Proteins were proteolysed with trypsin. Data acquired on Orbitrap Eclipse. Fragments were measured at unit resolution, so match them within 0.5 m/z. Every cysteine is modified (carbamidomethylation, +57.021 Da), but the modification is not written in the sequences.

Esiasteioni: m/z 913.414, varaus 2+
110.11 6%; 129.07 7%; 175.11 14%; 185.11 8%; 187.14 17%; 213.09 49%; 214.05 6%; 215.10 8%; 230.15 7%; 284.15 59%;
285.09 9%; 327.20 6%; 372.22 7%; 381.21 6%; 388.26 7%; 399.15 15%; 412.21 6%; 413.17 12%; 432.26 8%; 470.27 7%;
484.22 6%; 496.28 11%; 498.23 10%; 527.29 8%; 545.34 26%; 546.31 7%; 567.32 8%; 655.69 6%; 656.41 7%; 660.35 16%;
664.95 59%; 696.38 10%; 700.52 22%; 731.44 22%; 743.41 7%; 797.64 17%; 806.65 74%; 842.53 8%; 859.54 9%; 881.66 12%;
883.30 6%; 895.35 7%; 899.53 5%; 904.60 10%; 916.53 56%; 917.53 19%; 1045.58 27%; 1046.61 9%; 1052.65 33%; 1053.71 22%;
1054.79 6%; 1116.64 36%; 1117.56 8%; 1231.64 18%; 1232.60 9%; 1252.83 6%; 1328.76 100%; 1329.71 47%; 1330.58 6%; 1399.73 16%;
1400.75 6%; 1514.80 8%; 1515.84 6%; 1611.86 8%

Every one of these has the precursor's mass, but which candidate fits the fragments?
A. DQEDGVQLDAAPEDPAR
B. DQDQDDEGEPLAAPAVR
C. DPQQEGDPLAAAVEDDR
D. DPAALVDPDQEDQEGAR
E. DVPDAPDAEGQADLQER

Candidate E, DVPDAPDAEGQADLQER. Per candidate, the matched b and y ions number 4 for A, 1 for B, 4 for C, 5 for D and 19 for E.

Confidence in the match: 99%
Fragment matches:
y1: 175.11
a2: 187.14
b2: 215.10
a3: 284.15
y3: 432.26
a5: 470.27
b5: 498.23
y4-H2O: 527.29
y4: 545.34
y4 M+1: 546.31
a6: 567.32
y5: 660.35
y12++: 664.95
y13++: 700.52
y6: 731.44
y15-H2O++: 797.64
y15++: 806.65
y7-NH3: 842.53
y7: 859.54
y8-NH3: 899.53
p-H2O++: 904.60
y8: 916.53
y8 M+1: 917.53
y9: 1045.58
y9 M+1: 1046.61
y10: 1116.64
y10 M+1: 1117.56
y11: 1231.64
y11 M+1: 1232.60
y12: 1328.76
y12 M+1: 1329.71
y13: 1399.73
y13 M+1: 1400.75
y14: 1514.80
y14 M+1: 1515.84
y15: 1611.86